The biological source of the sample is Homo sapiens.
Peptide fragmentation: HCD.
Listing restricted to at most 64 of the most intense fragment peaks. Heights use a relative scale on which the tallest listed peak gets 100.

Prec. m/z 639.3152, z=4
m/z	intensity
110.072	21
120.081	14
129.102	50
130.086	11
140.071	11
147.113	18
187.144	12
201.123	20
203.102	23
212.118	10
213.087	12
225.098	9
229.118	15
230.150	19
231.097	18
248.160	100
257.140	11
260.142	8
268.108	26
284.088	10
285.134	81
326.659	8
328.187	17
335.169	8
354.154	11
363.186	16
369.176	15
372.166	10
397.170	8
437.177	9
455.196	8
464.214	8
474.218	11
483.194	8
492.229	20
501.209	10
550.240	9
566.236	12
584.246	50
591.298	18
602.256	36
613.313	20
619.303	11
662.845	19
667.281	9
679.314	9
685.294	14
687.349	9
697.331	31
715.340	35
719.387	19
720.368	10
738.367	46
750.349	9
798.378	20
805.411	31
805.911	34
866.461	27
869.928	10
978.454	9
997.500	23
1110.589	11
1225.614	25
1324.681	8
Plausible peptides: {"FHSETLTEGDLVDLMKKFVEDT": "high"}
Modified residues: none | Error: +0.3 ppm | Protein match: Carbonyl reductase [NADPH] 3 (CBR3, O75828) | Position in protein: 158-179 | Residues whose order the peaks leave open: F1-H2, G9-D10, K17-T22
Labelled peaks:
ion	m/z
y6	738.367
y7	866.461
y8	997.500
y9	1110.589
y10	1225.614
y10++	613.313
y11	1324.681
y11++	662.845
y12++	719.387
y14++	805.411
y15++	869.928
b2	285.134
b3	372.166
b4	501.209
b5	602.256
b6	715.340
b3-H2O	354.154
b4-H2O	483.194
b5-H2O	584.246
b6-H2O	697.331
b7-H2O	798.378
b8-H2O++	464.214
b10-H2O++	550.240
a2	257.140
a6	687.349
internal DL-CO	201.123
internal ET-CO	203.102
internal ET-H2O	213.087
internal HS	225.098
internal DL	229.118
internal ET	231.097
internal MK	260.142
internal DLV	328.187
Imm-H	110.072
Imm-F	120.081
y14++ isotope	805.911